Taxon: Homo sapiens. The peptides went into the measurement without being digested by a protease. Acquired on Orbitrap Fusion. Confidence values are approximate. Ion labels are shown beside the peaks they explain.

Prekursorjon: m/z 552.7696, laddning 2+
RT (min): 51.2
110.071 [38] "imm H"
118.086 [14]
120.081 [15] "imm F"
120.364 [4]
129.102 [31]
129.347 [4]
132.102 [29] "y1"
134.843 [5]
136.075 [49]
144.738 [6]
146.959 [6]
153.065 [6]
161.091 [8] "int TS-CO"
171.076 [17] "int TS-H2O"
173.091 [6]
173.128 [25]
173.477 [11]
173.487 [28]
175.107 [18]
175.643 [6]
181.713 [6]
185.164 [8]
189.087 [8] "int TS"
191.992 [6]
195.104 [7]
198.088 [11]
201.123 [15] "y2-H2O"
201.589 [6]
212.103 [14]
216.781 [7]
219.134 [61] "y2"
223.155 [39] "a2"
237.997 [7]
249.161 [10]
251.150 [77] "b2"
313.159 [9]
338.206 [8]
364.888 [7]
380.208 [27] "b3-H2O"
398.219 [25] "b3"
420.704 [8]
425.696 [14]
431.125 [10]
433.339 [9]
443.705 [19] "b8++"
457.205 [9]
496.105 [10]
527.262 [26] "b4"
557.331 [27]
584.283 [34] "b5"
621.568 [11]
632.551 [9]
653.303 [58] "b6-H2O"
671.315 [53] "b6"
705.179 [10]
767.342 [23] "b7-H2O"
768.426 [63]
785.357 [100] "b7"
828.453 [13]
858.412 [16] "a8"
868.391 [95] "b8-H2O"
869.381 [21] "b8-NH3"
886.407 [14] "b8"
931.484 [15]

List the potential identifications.
HLFEGSNTSL [0.99]

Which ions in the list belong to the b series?
b2, b3, b4, b5, b6, b7 and b8.